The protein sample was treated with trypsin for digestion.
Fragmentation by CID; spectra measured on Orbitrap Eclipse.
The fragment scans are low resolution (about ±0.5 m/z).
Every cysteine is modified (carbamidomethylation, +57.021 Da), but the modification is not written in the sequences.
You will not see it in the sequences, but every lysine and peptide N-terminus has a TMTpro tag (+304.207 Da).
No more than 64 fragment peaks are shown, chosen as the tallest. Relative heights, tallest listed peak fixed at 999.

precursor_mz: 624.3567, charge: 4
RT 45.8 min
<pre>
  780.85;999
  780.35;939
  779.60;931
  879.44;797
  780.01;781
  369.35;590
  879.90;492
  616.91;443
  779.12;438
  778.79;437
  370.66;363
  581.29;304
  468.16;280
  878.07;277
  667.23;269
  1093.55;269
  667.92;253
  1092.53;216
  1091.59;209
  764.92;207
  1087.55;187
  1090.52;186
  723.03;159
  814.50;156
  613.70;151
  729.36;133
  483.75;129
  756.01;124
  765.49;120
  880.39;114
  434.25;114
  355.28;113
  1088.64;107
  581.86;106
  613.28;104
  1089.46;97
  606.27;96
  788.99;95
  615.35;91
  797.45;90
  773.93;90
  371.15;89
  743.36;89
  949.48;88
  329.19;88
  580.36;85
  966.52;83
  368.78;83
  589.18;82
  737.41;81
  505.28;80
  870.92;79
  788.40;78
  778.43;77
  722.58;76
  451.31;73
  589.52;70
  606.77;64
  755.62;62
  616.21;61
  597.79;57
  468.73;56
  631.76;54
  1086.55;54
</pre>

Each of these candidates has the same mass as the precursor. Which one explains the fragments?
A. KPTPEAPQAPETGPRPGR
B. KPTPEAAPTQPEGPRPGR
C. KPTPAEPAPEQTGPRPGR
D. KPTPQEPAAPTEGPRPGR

Answer: A
Matched b and y ions: 19 for A, 13 for B, 14 for C and 16 for D.

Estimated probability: 99%
Peaks accounted for: y3 = 329.19 | b1²⁺ = 369.35 | y7²⁺ = 370.66 | y9²⁺ = 483.75 | b5²⁺ = 581.29 | b6²⁺ = 616.91 | y12²⁺ = 631.76 | y13²⁺ = 667.23 | b15³⁺ or y14-H2O²⁺ = 723.03 | b8²⁺ = 729.36 | b1 = 737.41 | b9-H2O²⁺ = 756.01 | b9²⁺ = 764.92 | y15²⁺ = 780.85 | b11²⁺ = 878.07 | y17²⁺ = 879.44 | y9 = 966.52